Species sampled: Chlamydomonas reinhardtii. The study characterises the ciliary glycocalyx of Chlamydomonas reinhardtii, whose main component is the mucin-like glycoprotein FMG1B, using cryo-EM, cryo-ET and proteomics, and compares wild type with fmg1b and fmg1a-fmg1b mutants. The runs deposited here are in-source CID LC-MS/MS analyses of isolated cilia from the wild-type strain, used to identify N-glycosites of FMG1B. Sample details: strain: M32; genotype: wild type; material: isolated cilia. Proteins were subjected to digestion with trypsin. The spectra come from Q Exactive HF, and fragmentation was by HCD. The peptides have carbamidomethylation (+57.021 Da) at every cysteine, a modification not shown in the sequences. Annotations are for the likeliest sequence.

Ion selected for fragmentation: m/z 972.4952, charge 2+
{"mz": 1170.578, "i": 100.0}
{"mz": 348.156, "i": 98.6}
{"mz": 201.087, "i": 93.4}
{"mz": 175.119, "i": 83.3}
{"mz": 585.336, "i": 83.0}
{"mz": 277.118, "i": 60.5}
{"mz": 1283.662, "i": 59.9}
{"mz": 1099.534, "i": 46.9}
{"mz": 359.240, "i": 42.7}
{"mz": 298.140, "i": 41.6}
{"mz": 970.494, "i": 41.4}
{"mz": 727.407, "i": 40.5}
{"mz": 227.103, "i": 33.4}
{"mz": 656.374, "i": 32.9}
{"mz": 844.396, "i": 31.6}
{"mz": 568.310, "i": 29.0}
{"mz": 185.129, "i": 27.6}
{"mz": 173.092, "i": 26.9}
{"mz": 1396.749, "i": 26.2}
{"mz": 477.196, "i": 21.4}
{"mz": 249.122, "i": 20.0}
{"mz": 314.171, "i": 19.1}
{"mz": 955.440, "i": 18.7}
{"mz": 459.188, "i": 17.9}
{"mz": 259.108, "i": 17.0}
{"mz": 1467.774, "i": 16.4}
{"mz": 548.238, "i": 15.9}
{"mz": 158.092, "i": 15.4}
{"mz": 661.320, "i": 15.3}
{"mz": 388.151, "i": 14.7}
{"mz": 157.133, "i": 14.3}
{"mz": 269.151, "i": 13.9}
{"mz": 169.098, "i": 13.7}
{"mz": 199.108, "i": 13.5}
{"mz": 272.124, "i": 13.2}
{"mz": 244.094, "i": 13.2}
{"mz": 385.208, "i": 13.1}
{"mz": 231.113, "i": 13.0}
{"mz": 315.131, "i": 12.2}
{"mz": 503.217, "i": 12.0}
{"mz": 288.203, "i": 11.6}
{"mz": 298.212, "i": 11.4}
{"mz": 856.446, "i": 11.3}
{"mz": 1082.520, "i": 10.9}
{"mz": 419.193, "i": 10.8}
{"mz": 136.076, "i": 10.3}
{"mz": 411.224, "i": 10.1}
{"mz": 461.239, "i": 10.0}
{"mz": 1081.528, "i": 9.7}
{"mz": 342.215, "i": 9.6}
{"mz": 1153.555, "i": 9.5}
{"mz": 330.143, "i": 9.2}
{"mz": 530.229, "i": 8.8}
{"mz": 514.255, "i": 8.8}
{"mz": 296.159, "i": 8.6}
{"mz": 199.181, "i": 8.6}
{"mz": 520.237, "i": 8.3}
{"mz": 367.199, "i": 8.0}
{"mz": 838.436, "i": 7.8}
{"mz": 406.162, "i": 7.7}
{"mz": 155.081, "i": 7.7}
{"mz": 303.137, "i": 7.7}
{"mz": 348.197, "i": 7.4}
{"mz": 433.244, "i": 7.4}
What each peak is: 175.119: y1, 288.203: y2, 359.240: y3, 585.336: y5, 656.374: y6, 727.407: y7, 856.446: y8, 970.494: y9, 1099.534: y10, 1170.578: y11, 1283.662: y12, 1396.749: y13, 1467.774: y14, 201.087: b2, 348.156: b3, 477.196: b4, 548.238: b5, 661.320: b6, 158.092: y1-NH3, 342.215: y3-NH3, 568.310: y5-NH3, 838.436: y8-H2O, 1081.528: y10-H2O, 1082.520: y10-NH3, 1153.555: y11-NH3, 330.143: b3-H2O, 459.188: b4-H2O, 530.229: b5-H2O, 173.092: a2, 520.237: a5, 157.133: int AL-CO, 169.098: int AP, 185.129: int AL, 199.108: int PE-CO, 227.103: int PE, 244.094: int EN, 249.122: int EF-CO, 259.108: int EF-H2O, 272.124: int EAA, 277.118: int EF, 296.159: int EAL-H2O, 298.140: int APE, 298.212: int ALL, 314.171: int EAL, 315.131: int AEN, 388.151: int EFE-H2O, 406.162: int EFE, 411.224: int PEAL, 461.239: int FEAL
Candidate: AEFEALLAENEAAPEALR - 99%
Molecular formula: C85H134N22O30 | Theoretical neutral mass: 1942.9636 Da | Matched intensity: 88% | Bonds covered: 15 of 17 | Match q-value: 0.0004 | Measured neutral mass: 1942.976 Da | Residues whose order the peaks leave open: A1-E2, P14-E15